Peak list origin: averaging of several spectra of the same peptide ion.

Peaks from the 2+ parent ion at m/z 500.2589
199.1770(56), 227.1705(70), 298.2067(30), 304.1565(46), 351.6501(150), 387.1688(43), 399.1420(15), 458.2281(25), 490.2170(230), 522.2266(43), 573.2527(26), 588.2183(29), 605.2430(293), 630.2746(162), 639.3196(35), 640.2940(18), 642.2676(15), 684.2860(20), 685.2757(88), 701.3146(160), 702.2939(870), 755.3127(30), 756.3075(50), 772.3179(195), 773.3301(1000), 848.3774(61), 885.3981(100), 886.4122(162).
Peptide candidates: {"LIAPDGEER": 0.99}
Mods: none
Chemical formula: C42H70N12O16
Calculated monoisotopic mass: 998.5033 Da
Explained intensity: 77%
Cleavages seen: 6 of 8
Order not fixed by the main ion series: G6-E7, E8-R9
Ion assignments: 199.1770 a2; 227.1705 b2; 298.2067 b3; 304.1565 y2; 351.6501 y6++; 387.1688 y7++; 399.1420 internal-PDGE; 490.2170 y4; 588.2183 y5-NH3; 605.2430 y5; 684.2860 y6-H2O; 702.2939 y6; 755.3127 y7-H2O; 756.3075 y7-NH3; 773.3301 y7; 886.4122 y8

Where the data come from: The analysed material came from Zea mays. The method of fragmentation was CID.